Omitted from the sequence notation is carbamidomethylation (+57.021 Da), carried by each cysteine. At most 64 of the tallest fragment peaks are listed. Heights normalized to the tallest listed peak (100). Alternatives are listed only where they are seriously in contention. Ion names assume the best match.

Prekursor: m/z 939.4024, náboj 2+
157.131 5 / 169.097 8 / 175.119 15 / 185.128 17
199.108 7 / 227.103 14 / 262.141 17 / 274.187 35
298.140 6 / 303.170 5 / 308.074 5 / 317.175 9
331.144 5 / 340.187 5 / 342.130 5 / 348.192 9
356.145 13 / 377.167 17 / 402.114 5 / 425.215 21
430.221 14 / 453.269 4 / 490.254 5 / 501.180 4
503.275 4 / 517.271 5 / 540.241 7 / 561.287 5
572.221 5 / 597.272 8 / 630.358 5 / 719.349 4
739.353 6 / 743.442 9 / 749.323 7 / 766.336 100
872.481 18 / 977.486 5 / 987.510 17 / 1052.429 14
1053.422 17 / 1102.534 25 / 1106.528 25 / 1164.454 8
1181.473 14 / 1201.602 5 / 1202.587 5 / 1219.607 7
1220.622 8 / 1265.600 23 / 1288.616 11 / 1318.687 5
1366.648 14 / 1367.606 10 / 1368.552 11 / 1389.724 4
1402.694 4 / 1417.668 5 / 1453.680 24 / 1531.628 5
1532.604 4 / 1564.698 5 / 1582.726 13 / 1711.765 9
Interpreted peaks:
- 175.12: y1 +R
- 425.22: y3 +YS
- 540.24: y4 +D
- 766.34: y6 +PE
- 1052.43: y9 +GND
- 1181.47: y10 +E
- 185.13: b2 +IA
- 348.19: b3 +Y
- 1164.45: y10-NH3
- 157.13: a2
- 342.13: DPE internal
Interpretation: IAYYWEGNDPEDYSR
Probability: 0.99
Protein match: acetate--CoA ligase (g.35730, A0A1B6FCB1)
Precursor neutral mass: 1876.790 Da

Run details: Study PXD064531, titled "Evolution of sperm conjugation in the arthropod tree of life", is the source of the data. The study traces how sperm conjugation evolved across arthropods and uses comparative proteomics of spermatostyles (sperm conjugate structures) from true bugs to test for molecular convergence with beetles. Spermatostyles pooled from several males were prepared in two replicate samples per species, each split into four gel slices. Recorded for this sample: organism: Cuerna striata; material: spermatostyles (pooled from several males); extract: SDS-PAGE gel slice, in-gel tryptic digest; fraction: gel slice 3. Proteins were proteolysed with trypsin. Note that the instrument was Orbitrap Fusion Lumos.